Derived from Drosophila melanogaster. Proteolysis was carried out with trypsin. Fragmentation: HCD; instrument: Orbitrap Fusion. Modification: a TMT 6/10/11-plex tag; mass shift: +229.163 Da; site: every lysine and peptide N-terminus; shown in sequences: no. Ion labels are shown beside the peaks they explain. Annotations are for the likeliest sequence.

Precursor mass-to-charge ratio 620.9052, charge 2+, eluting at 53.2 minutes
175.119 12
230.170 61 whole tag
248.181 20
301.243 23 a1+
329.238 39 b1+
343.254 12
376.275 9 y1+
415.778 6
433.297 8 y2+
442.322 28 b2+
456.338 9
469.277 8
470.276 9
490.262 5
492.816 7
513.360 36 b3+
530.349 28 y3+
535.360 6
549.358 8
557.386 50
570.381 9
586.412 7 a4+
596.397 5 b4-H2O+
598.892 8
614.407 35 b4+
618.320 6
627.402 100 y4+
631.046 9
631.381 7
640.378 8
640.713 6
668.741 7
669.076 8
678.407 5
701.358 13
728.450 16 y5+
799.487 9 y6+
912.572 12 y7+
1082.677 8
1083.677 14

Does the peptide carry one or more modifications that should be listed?
No, none.

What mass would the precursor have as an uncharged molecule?
Using (m/z − 1.00728) × 2, the mass is 1239.796 Da.

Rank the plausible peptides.
VLATPPGK
Confidence in the match: very high, 99%

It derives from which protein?
Materazzi (mat, Q9W0L3), residues 190 to 197 (shared; other genes: 1).

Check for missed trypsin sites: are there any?
Zero missed sites.

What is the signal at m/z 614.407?
You are looking at b4+ at m/z 614.407, which corresponds to the first 4 residues (VLAT), charge 1+.